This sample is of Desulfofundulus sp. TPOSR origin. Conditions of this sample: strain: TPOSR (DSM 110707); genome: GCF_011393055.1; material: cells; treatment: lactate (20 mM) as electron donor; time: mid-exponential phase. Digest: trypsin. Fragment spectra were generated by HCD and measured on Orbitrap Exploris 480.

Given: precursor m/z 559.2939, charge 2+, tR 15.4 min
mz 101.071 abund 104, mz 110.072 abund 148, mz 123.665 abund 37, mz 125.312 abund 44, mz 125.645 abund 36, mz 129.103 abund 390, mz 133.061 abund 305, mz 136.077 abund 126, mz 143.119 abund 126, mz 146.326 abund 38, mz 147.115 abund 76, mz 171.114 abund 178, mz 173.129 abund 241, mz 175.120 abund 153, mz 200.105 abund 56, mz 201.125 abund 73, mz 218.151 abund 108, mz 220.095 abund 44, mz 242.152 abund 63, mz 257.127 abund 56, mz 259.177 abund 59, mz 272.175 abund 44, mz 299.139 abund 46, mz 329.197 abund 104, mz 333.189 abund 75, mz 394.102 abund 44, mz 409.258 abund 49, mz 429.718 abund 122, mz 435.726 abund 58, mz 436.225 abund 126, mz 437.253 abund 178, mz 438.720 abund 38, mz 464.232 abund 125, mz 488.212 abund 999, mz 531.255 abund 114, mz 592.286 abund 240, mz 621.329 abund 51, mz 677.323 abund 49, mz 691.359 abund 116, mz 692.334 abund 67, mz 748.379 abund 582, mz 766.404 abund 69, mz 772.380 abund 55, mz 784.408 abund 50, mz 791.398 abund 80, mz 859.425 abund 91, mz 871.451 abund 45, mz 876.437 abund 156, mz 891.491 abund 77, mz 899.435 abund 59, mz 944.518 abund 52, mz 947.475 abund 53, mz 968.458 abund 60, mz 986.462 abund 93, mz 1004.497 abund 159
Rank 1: LGAQGVQMGTR (confidence 99%)
Mods: none
Elemental formula: C45H80N16O15S
Precursor error: +2.0 ppm
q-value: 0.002
From protein: Probable nitronate monooxygenase (SAMN02745219_01236, A0A1M6EL38)
Cleavage: one end was not made by the enzyme
Stretches of unproven order: G9-T10
Fragment matches:
- y1, 175.120
- y3, 333.189
- y4, 464.232
- y5, 592.286
- y6, 691.359
- y7, 748.379
- y8, 876.437
- y8++, 438.720
- y9, 947.475
- y10, 1004.497
- b2, 171.114
- b3, 242.152
- y8-NH3, 859.425
- y8-H2O++, 429.718
- a2, 143.119
- int GAQ, 257.127
- imm Q, 101.071